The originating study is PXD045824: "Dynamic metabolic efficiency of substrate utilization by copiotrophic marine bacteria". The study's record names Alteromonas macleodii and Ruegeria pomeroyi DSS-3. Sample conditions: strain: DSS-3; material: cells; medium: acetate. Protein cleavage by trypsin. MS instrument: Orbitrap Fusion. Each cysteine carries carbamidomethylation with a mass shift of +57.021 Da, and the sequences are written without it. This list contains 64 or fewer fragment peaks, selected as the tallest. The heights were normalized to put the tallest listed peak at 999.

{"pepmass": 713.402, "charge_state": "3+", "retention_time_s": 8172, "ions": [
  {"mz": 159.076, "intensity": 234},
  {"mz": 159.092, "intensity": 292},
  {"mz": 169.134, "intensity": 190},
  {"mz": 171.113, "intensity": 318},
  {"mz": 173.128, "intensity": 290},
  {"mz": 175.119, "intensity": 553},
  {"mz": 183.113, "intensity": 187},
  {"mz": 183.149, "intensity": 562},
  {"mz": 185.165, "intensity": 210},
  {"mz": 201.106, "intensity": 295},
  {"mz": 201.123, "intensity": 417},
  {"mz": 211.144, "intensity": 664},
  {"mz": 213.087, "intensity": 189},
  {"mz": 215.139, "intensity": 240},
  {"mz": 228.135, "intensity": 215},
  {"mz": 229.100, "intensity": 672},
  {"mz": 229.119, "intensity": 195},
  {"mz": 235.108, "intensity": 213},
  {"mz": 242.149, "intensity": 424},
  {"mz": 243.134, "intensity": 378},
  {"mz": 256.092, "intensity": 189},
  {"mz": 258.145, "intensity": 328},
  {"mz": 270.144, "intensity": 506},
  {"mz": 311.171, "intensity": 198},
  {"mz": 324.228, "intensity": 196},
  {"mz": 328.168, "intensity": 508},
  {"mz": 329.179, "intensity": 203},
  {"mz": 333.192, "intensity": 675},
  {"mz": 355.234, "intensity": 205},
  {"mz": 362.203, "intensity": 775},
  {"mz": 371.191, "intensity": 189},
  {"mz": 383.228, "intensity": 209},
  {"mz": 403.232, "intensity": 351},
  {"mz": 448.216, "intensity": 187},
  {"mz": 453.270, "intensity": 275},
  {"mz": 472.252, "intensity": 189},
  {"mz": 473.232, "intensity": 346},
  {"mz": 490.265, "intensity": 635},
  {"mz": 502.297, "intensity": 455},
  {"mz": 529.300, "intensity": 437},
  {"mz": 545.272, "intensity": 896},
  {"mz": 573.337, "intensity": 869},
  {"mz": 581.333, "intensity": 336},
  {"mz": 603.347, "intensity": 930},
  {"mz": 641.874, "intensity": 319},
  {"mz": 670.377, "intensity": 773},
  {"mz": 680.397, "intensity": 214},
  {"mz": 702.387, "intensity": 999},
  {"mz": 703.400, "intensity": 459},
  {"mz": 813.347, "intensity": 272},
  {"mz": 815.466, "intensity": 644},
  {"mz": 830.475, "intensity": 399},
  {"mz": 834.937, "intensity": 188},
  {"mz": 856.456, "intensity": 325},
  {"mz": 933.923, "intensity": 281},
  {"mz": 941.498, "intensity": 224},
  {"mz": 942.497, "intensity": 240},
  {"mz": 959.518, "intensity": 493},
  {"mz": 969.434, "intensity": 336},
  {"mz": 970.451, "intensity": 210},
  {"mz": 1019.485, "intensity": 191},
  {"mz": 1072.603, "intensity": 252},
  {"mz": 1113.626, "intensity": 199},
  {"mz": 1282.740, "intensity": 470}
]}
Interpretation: LSSLQPMVPLLEQVIQSQK (99%)
Mods: none | Elemental formula: C95H164N24O29S | Monoisotopic mass: 2137.1817 Da | Explained intensity: 39% | Cleavages seen: 9 of 18 | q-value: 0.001 | From protein: Chaperonin GroEL (groEL, Q5LV15) | Location: 227-245 | Protein's organism: Ruegeria pomeroyi | Observed mass: 2137.184 Da | Residues the ladder does not order: L1-S2, S3-Q5, P6-V8, P9-L10, Q13-V14, S17-K19
Labelled peaks: 362.203: y3, 490.265: y4, 603.347: y5, 830.475: y7, 959.518: y8, 1072.603: y9, 1282.740: y11, 641.874: y11^2+, 201.123: b2, 529.300: b5, 856.456: b8, 258.145: y2-NH3, 472.252: y4-H2O, 473.232: y4-NH3, 942.497: y8-NH3, 183.113: b2-H2O, 270.144: b3-H2O, 383.228: b4-H2O, 173.128: a2, 324.228: int(PLL), 328.168: int(PMV), 371.191: int(LEQ), 453.270: int(PLLE), 581.333: int(PLLEQ), 680.397: int(PLLEQV)